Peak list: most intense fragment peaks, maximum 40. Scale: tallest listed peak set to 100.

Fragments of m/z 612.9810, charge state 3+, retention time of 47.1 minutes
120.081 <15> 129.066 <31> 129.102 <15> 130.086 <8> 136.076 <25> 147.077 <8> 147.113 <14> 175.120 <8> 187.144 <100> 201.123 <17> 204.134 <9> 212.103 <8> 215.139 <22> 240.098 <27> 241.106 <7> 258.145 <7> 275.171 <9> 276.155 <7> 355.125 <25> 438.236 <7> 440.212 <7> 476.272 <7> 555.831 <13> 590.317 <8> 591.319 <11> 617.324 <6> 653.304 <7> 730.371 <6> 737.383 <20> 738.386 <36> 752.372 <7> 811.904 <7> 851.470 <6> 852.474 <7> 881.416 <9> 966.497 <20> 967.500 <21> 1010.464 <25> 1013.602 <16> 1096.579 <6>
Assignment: TIYPEHGFGNGILYAGK
ID confidence: 0.99
Runners-up: nothing close
Mods: none
Elemental formula: C86H125N21O24
Bond coverage: 8 of 16
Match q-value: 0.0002
Measured neutral mass: 1835.921 Da
Residues whose order the peaks leave open: T1-I2, P4-E5, G7-L13
Identified fragments: 120.08 (immonium F) | 129.10 (y1-18) | 130.09 (y1-17) | 136.08 (immonium Y) | 147.11 (y1) | 187.14 (a2) | 204.13 (y2) | 215.14 (b2) | 258.15 (y3-17) | 275.17 (y3) | 438.24 (y4) | 617.32 (y12^2) | 730.37 (y14^2) | 811.90 (y15^2) | 1096.58 (y11)

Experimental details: Experimental condition: organism: Metallosphaera javensis; material: whole cells; treatment: none (host monoculture). enzyme=trypsin. Fragmentation was carried out by HCD, with Orbitrap Exploris 480 as the instrument.